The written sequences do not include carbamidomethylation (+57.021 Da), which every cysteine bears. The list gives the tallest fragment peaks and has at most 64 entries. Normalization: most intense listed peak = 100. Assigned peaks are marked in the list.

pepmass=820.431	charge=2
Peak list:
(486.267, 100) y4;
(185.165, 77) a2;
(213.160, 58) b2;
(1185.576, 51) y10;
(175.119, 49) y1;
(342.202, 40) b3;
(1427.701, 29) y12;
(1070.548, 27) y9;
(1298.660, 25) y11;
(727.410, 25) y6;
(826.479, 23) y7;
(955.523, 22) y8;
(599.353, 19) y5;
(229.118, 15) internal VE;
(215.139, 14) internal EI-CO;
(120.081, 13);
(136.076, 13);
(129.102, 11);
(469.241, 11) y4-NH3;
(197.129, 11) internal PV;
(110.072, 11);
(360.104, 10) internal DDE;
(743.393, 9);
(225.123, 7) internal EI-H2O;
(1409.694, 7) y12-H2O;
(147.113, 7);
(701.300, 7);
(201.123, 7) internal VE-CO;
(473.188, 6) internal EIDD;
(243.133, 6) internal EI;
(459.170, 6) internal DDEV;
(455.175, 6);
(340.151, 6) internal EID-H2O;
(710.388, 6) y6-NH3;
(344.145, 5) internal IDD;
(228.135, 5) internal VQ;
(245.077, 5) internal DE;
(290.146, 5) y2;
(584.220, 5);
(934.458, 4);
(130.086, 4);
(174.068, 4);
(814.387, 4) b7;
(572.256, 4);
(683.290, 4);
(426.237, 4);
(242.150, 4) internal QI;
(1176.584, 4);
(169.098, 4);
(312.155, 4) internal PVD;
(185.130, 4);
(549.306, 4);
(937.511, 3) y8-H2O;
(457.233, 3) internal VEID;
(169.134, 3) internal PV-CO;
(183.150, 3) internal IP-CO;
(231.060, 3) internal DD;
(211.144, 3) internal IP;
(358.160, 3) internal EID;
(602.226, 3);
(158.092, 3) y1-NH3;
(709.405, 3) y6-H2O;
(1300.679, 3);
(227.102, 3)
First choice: IVEIDDEVQIPVDR
Probability: 0.99
PTMs: none
Chemical formula: C71H118N18O26
Explained intensity: 85%
Backbone bonds with an ion: 11 of 13
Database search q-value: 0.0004
Precursor neutral mass: 1638.847 Da
Residues whose order the peaks leave open: I1-V2, P11-V12

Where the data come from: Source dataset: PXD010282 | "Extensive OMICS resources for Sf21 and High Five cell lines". The study covers Spodoptera frugiperda and Trichoplusia ni. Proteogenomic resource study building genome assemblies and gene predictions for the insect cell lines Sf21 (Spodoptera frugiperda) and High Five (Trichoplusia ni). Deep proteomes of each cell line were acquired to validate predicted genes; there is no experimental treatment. Sample details: strain: Sf21; material: cells; extract: tryptic peptides, high pH reversed-phase prefractionated; method: MaxQuant Andromeda peak list, HCD FTMS. The proteins had been digested by trypsin. Peaks come from MaxQuant's processed lists, in which most multiply charged fragments are given as 1+.